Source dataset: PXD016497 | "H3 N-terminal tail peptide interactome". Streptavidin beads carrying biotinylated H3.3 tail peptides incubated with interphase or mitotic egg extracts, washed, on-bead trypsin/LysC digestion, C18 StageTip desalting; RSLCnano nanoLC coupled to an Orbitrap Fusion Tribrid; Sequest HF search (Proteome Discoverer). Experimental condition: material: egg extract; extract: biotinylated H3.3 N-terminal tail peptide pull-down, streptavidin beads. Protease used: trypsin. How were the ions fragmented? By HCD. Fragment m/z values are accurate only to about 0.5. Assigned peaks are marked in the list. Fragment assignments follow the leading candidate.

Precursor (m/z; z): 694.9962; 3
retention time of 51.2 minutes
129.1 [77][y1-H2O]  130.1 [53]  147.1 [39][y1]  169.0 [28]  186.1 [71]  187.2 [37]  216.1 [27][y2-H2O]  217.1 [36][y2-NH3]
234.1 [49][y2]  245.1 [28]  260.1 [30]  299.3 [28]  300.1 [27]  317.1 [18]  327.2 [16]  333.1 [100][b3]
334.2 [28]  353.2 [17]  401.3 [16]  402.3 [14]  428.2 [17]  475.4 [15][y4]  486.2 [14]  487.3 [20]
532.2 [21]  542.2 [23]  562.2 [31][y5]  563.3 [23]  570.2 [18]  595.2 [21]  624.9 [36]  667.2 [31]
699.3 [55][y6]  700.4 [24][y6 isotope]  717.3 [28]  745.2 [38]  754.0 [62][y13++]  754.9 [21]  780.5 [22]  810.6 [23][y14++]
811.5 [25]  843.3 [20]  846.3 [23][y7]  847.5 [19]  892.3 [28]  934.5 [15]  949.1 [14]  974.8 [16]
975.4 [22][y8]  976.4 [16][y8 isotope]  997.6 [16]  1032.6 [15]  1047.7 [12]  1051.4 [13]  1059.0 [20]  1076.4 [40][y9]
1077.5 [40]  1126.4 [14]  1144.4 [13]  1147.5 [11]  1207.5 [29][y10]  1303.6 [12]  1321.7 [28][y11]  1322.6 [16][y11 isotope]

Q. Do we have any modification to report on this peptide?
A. None.

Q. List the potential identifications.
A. FGQMLGQNMTEFHSQISK
ID confidence: 99%

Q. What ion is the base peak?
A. The peak at m/z 333.1 is the ion b3, which here means the first 3 residues (FGQ), charge 1+.